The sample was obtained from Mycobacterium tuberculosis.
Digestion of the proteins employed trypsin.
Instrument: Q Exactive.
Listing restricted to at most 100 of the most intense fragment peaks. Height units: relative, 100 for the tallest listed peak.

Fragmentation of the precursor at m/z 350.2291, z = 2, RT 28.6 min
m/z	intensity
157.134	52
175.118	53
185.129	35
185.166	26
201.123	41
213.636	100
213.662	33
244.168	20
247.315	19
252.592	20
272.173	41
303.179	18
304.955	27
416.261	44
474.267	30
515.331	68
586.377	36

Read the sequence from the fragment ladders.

The precursor sits at m/z 350.2291 with charge 2+, so the neutral mass is 698.444 Da.

Here is the y series, read from the C-terminus and starting from water plus a proton (19.018):
y1 175.118: +156.100 = R
y 303.179: +128.061 = a gap that fits Q, or A + G (order open)
y 416.261: +113.082 = L/I
y 515.331: +99.070 = V
y 586.377: +71.046 = A
The whole peptide (MH+) lies 113.07 above the last y ion, matching L/I

Result: LAVL(128.061 Da)R, incomplete where a mass is shown. Mass does not tell L from I, so L stands for either.

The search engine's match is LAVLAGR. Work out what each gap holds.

128.061 = AG (calculated 128.059)
Whole peptide: calculated 698.444 Da, measured 698.444.

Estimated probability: 99%
Explained peaks: 515.331 [y5] | 175.118 [y1] | 157.134 [a2] | 416.261 [y4] | 586.377 [y6] | 185.129 [b2] | 303.179 [y3]